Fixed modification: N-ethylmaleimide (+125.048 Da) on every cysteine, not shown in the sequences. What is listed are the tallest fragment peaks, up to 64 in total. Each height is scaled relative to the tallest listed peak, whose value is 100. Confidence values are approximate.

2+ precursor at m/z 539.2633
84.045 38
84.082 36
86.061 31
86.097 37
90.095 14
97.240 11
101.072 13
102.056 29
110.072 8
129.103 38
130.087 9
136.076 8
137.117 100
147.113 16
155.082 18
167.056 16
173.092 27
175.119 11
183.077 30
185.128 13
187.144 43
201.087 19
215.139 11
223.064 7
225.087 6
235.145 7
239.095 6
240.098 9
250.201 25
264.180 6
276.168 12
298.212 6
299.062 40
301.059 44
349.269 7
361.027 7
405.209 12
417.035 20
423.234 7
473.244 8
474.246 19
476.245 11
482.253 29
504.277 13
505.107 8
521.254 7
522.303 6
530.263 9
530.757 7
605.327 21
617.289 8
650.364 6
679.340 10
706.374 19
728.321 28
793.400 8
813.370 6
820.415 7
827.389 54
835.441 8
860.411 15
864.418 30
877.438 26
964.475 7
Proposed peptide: [Acetyl]-ASGNTTVETR (medium)
Precursor neutral mass: 1076.512 Da
What each peak is:
84.045: immonium E-H2O
86.061: a1
102.056: immonium E
173.092: a2
175.119: y1
183.077: b2-H2O
201.087: b2
240.098: b3-H2O
276.168: y2
405.209: y3
504.277: y4
605.327: y5
706.374: y6
820.415: y7
860.411: y8-NH3
877.438: y8
964.475: y9

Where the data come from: The sample was sourced from Drosophila melanogaster. Conditions of this sample: strain: S2R+; material: cells; silac mix: Hakai knockdown (heavy) vs lacZ control knockdown (light), forward. enzyme=trypsin. The peptide ions were fragmented by HCD; the mass spectrometer was Q Exactive Plus.